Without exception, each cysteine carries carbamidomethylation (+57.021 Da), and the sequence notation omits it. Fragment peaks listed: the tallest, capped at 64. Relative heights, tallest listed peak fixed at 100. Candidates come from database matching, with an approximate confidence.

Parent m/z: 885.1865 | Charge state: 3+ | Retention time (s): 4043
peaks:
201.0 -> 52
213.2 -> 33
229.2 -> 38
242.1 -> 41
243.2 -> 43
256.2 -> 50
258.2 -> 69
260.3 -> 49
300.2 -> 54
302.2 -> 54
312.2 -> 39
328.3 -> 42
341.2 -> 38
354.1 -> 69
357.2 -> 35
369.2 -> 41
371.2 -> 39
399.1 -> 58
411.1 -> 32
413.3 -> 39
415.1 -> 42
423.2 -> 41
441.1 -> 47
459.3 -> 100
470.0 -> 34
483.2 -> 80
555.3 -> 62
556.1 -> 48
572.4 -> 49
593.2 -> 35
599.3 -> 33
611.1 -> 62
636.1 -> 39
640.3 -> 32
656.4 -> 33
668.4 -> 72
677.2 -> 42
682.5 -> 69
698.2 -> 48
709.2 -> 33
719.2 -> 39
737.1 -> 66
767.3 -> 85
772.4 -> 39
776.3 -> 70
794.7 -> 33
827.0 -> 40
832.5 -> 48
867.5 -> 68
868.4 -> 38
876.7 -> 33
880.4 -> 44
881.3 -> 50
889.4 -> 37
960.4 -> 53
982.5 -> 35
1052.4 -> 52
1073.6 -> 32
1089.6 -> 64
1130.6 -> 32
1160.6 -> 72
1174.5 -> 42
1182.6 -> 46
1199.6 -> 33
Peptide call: GK(but)LADLVLWDPVFFGVKPELVLK
Confidence: strong, 85%
Close rivals: anything else (very weak, 15%)
Modified residues: butyrylation on K2 | Chemical formula: C131H205N27O31 | Monoisotopic mass: 2652.5295 Da | Error: +3.1 ppm | Intensity explained: 21% | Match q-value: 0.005 | Protein match: Urease subunit alpha (ureC, P77837) | Position in protein: 429-451 | Taxon: Bacillus subtilis | Neutral mass: 2652.538 Da | Order not shown by the fragments: G1-K2, A4-D5, P11-F14, G15-K17, P18-V21, L22-K23
What each peak is: 260.3 y2, 698.2 y6, 982.5 y9, 737.1 y13++, 794.7 y14++, 1199.6 y21++, 256.2 b2, 369.2 b3, 555.3 b5, 668.4 b6, 767.3 b7, 880.4 b8, 341.2 a3 or y3-H2O

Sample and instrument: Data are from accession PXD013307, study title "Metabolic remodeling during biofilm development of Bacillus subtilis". The sample under study is from Bacillus subtilis subsp. subtilis NCIB 3610 = ATCC 6051 = DSM 10. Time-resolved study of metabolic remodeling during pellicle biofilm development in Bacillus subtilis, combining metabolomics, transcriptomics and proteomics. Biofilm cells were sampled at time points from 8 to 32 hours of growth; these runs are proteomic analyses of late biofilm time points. Sample details: strain: NCIB 3610; material: pellicle biofilm cells; time: 28 h. Proteolytic enzyme: trypsin. The technique used to fragment the peptides was HCD. Fragments were measured at unit resolution, so match them within 0.5 m/z.